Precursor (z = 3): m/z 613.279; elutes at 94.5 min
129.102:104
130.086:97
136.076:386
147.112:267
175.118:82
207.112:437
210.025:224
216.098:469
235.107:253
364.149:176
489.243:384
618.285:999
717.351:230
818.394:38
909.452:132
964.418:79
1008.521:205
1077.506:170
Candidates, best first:
#1 AYELQDGGADTVEANER: 90%
Elemental formula: C75H116N22O32
Explained intensity: 63%
Backbone bonds with an ion: 7 of 16
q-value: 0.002
From protein: GTP cyclohydrolase-2 (ribA, Q88QH1)
Organism: Pseudomonas putida
Order not shown by the fragments: A1-Y2, L4-D10, A14-E16
Peak identities:
136.076 imm(Y)
175.118 y1
207.112 a2
235.107 b2
364.149 b3
489.243 y4
618.285 y5
717.351 y6
818.394 y7

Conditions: The sample is from Pseudomonas putida KT2440. Protease for the digest: trypsin. Data acquired on LTQ Orbitrap XL.